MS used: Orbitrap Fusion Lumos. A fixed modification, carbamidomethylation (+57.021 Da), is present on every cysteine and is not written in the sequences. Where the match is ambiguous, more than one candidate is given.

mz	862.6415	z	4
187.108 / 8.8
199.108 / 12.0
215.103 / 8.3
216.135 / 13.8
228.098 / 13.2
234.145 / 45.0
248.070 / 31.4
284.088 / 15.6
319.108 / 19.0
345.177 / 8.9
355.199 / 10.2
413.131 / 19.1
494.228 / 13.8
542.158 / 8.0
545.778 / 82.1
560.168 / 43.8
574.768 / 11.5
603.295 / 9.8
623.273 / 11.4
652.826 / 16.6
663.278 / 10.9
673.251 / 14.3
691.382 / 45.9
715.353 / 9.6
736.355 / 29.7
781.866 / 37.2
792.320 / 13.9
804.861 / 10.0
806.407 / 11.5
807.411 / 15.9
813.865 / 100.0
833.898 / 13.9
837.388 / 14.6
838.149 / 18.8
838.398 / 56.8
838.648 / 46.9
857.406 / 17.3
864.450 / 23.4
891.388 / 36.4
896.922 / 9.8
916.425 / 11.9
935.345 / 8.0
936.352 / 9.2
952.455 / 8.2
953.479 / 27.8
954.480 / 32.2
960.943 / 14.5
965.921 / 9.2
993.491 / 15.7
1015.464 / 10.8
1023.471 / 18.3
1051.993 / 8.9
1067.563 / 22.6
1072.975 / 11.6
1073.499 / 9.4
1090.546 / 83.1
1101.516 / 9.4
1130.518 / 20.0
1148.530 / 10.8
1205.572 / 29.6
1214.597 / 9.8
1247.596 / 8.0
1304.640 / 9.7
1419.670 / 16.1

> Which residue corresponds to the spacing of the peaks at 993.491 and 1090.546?
For a gap of 97.055, the match is proline (P), with residue mass 97.053.

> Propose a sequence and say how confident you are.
{"SCASKEEVKEVS(+79.97)IEDTGVDVDPEKLEMESK": "99%"}

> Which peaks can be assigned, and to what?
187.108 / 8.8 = internal-VD-CO
199.108 / 12.0 = ?
215.103 / 8.3 = internal-VD
216.135 / 13.8 = y(2)-H2O
228.098 / 13.2 = ?
234.145 / 45.0 = y(2)
248.070 / 31.4 = b(2)
284.088 / 15.6 = ?
319.108 / 19.0 = b(3)
345.177 / 8.9 = y(3)-H2O
355.199 / 10.2 = internal-PEK
413.131 / 19.1 = ?
494.228 / 13.8 = y(4)
542.158 / 8.0 = ?
545.778 / 82.1 = y(9)++
560.168 / 43.8 = ?
574.768 / 11.5 = b(10)++
603.295 / 9.8 = y(10)++
623.273 / 11.4 = y(5)
652.826 / 16.6 = y(11)++
663.278 / 10.9 = b(6)
673.251 / 14.3 = ?
691.382 / 45.9 = ?
715.353 / 9.6 = b(13)-H3PO4++
736.355 / 29.7 = y(6)
781.866 / 37.2 = ?
792.320 / 13.9 = b(7)
804.861 / 10.0 = ?
806.407 / 11.5 = ?
807.411 / 15.9 = ?
813.865 / 100.0 = ?
833.898 / 13.9 = ?
837.388 / 14.6 = b(15)-H3PO4++
838.149 / 18.8 = precursor-H3PO4++++
838.398 / 56.8 = precursor-H3PO4++++ isotope
838.648 / 46.9 = precursor-H3PO4++++ 2nd isotope
857.406 / 17.3 = ?
864.450 / 23.4 = y(7)
891.388 / 36.4 = b(8)
896.922 / 9.8 = ?
916.425 / 11.9 = b(17)-H3PO4++
935.345 / 8.0 = ?
936.352 / 9.2 = ?
952.455 / 8.2 = ?
953.479 / 27.8 = ?
954.480 / 32.2 = ?
960.943 / 14.5 = y(17)++
965.921 / 9.2 = ?
993.491 / 15.7 = y(8)
1015.464 / 10.8 = ?
1023.471 / 18.3 = b(19)-H3PO4++
1051.993 / 8.9 = y(19)-H3PO4++
1067.563 / 22.6 = ?
1072.975 / 11.6 = ?
1073.499 / 9.4 = ?
1090.546 / 83.1 = y(9)
1101.516 / 9.4 = ?
1130.518 / 20.0 = b(10)-H2O
1148.530 / 10.8 = b(10)
1205.572 / 29.6 = y(10)
1214.597 / 9.8 = ?
1247.596 / 8.0 = b(11)
1304.640 / 9.7 = y(11)
1419.670 / 16.1 = y(12)

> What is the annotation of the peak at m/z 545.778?
Peak at m/z 545.778, assigned y(9)++: the last 9 residues (PEKLEMESK), charge 2+.

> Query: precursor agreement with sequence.
Error in ppm: +0.3 (calculated m/z 862.6412).